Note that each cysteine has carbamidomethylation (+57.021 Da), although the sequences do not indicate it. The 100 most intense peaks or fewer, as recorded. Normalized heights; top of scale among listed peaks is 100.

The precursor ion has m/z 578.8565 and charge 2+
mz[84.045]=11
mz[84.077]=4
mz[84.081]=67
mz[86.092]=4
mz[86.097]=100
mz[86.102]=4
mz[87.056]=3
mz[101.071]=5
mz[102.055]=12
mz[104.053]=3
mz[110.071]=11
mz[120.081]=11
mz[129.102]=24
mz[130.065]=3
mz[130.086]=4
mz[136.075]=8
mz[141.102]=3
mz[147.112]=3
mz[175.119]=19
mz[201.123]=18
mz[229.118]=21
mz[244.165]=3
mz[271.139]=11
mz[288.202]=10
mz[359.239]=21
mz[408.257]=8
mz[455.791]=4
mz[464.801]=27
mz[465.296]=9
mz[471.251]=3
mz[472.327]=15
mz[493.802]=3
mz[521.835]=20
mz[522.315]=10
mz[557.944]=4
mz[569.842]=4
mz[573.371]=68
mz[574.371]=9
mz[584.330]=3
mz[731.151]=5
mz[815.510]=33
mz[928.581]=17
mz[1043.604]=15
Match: LDLK[GG]TIALR
Assignment confidence: 99%
Runners-up: none found
PTMs: a diglycine remnant of ubiquitin on K4 | Elemental formula: C51H93N15O15 | Error: +0.8 ppm | Bond coverage: 8 of 8 | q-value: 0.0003 | Organism: Mus musculus | Residues whose order the peaks leave open: none
Ions assigned: 86.097 imm(L/I) | 573.371 y5 | 815.510 y6 | 464.801 y7++ | 229.118 b2 | 359.239 y3 | 175.119 y1 | 201.123 a2 | 928.581 y7 | 1043.604 y8 | 472.327 y4 | 522.315 y8++ | 288.202 y2 | 574.371 y5 iso1 | 408.257 y6++ | 455.791 y7-H2O++ | 569.842 parent-H2O++ | 584.330 b4 | 471.251 DLK[GG] internal

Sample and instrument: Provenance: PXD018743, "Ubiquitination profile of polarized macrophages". The sample is from Mus musculus. The study profiles protein ubiquitination in mouse macrophages polarized by different stimuli. Macrophages treated with PBS (control), LPS (pro-inflammatory) or IL-4 (alternative stimulation) were subjected to ubiquitin-remnant (K-ε-GG) peptide enrichment and label-free LC-MS/MS, one run per condition. Proteins were cut into peptides with trypsin. The instrument in this experiment was Q Exactive; ions were fragmented by HCD.